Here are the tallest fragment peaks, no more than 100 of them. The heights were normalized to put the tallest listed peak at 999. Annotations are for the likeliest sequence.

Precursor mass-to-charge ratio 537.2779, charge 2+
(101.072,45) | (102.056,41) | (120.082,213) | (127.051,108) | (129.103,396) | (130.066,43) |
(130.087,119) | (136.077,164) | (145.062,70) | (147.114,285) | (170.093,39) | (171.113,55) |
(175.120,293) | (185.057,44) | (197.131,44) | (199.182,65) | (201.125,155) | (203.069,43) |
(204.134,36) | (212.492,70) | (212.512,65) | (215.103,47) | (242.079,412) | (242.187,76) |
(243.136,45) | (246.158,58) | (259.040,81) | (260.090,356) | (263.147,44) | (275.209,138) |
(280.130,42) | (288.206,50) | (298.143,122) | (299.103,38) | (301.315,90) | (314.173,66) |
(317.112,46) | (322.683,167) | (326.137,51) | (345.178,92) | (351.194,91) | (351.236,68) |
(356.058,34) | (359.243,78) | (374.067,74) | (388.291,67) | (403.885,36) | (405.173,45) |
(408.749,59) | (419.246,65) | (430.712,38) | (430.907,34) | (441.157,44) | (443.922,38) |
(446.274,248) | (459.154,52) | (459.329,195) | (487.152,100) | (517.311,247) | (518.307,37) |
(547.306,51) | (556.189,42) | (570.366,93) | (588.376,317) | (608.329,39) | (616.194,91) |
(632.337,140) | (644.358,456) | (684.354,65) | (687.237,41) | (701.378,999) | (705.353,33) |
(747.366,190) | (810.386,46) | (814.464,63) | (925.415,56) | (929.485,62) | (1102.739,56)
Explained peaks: 101.072 (Q immonium), 127.051 (b2-H2O), 145.062 (b2), 175.120 (y1), 242.079 (b3-H2O), 260.090 (b3), 288.206 (y2), 314.173 (y5-NH3++), 322.683 (y5++), 351.194 (y6++), 419.246 (y3), 547.306 (y4), 644.358 (y5), 684.354 (y6-NH3), 701.378 (y6), 814.464 (y7), 929.485 (y8)
Best match: GSDLGPQMLR
ID confidence: 99%
Elemental formula: C44H76N14O15S
Theoretical neutral mass: 1072.5335 Da
Observed mass: 1072.541 Da
Stretches of unproven order: G1-S2

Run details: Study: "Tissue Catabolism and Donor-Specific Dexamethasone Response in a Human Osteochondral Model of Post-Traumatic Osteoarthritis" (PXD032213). This sample is of Homo sapiens origin. The digest was prepared with trypsin. Spectra from Q Exactive HF-X, fragmentation method HCD.